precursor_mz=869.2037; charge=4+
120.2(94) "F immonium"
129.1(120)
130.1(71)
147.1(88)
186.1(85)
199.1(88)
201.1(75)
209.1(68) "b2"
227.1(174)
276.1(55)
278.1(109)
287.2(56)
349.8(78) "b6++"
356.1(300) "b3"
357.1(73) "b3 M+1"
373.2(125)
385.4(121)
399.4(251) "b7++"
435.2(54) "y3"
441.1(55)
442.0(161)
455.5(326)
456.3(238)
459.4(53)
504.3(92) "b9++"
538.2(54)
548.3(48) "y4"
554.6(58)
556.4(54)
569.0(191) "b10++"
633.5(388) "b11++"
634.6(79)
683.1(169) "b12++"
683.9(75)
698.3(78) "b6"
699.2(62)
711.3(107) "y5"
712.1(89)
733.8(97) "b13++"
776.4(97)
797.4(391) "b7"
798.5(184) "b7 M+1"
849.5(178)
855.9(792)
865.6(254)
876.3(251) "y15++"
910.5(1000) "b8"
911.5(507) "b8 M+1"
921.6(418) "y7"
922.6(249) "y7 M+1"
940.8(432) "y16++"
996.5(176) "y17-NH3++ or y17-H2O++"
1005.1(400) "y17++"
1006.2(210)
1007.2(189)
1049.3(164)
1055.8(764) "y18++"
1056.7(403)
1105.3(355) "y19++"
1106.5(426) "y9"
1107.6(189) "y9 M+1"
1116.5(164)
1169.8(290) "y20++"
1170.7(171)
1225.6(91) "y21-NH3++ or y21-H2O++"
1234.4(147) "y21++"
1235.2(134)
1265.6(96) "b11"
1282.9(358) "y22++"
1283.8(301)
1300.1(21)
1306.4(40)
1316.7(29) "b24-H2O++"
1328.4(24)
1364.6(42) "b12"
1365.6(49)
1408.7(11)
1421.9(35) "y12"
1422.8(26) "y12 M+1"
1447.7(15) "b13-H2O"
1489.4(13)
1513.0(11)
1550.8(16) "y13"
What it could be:
- AHFRGEVLPEEVTEESLEESVGKPLYLIFR: 99%
Chemical formula: C158H245N39O49
Mass error: -0.6 ppm
Bonds covered: 19 of 29
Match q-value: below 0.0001
Source protein: Integrator complex subunit 3 (Ints3, Q7TPD0)
Taxon: Mus musculus
Order not shown by the fragments: A1-H2, R4-E6, S16-L17, E19-V21, G22-K23, P24-L25, I28-R30

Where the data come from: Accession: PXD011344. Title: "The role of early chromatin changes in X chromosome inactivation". The sample was taken from Mus musculus. Sample conditions: strain: TX1072 female embryonic stem cell line or derived clone; material: embryonic stem cell nuclear extract; extract: anti-FLAG immunoprecipitation, on-bead digest. Digested with trypsin. MS/MS on Orbitrap Fusion, fragmentation by HCD. Fragments were measured at unit resolution, so match them within 0.5 m/z.